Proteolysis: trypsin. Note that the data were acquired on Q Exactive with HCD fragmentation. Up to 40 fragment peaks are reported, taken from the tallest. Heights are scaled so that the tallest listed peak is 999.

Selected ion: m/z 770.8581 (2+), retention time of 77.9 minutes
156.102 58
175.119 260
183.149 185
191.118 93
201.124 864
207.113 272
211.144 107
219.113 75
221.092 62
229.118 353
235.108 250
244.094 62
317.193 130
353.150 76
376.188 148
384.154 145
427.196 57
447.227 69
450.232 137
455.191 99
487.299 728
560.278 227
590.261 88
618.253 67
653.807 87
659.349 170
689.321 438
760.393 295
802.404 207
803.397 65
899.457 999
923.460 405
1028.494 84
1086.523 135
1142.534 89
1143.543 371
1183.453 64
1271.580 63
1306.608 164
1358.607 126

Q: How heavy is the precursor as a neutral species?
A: From (m/z − 1.00728) × 2 we get 1539.702 Da.

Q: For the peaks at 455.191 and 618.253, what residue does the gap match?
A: That is a gap of 163.062, so it matches tyrosine (Y) (residue mass 163.063).

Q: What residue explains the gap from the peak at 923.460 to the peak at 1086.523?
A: Measured gap 163.063 versus residue mass 163.063: a match to tyrosine (Y).

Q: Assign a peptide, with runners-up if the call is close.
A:
* YAYGYYTGDPSKR - 0.99

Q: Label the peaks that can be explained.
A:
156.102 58 unassigned
175.119 260 y1
183.149 185 unassigned
191.118 93 unassigned
201.124 864 unassigned
207.113 272 a2
211.144 107 unassigned
219.113 75 unassigned
221.092 62 int. YG
229.118 353 unassigned
235.108 250 b2
244.094 62 unassigned
317.193 130 unassigned
353.150 76 unassigned
376.188 148 unassigned
384.154 145 int. YGY
427.196 57 a4
447.227 69 unassigned
450.232 137 unassigned
455.191 99 b4
487.299 728 y4
560.278 227 unassigned
590.261 88 a5
618.253 67 b5
653.807 87 y11(2+)
659.349 170 y6
689.321 438 y12(2+)
760.393 295 y7
802.404 207 unassigned
803.397 65 unassigned
899.457 999 unassigned
923.460 405 y8
1028.494 84 unassigned
1086.523 135 y9
1142.534 89 unassigned
1143.543 371 y10
1183.453 64 unassigned
1271.580 63 unassigned
1306.608 164 y11
1358.607 126 unassigned

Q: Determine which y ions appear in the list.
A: y1, y4, y6, y7, y8, y9, y10, y11 and y12.

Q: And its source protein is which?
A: Microsomal glutathione S-transferase 3 (Mgst3, D4ADS4), residues 169 to 181 (shared; other genes: 1).

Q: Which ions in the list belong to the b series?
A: b2, b4 and b5.